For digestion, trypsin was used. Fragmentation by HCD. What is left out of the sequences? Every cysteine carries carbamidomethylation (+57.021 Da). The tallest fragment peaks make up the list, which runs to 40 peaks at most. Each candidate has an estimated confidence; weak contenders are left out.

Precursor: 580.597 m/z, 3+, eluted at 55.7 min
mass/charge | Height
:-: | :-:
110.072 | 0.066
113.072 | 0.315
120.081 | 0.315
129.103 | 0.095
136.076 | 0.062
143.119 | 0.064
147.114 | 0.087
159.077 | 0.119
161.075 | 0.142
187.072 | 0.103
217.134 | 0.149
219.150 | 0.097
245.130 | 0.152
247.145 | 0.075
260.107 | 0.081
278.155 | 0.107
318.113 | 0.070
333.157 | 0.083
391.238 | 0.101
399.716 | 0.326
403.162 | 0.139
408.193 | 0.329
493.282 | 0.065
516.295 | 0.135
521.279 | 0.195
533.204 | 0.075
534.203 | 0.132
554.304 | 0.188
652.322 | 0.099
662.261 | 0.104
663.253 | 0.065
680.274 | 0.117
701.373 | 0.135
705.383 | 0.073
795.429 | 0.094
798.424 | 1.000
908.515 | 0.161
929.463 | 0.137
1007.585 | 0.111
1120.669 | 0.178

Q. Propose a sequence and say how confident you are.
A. DAMQSFMMPFYLMK (99%)

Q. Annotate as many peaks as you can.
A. 147.114 y1+; 278.155 y2+; 391.238 y3+; 554.304 y4+; 701.373 y5+; 798.424 y6+; 399.716 y6++; 929.463 y7+; 187.072 b2+; 318.113 b3+; 533.204 b5+; 680.274 b6+; 129.103 y1-H2O+; 662.261 b6-H2O+; 663.253 b6-NH3+; 159.077 a2+; 217.134 int. PF-CO; 245.130 int. PF; 260.107 int. MQ; 408.193 int. PFY; 521.279 int. PFYL; 652.322 int. PFYLM; 120.081 imm. F; 136.076 imm. Y

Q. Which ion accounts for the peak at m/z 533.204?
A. m/z 533.204 is b5+: the first 5 residues (DAMQS), charge 1+.

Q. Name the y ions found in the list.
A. y1, y2, y3, y4, y5, y6 and y7.

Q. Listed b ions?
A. b2, b3, b5 and b6.

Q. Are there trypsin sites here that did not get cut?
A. Missed cleavages: none.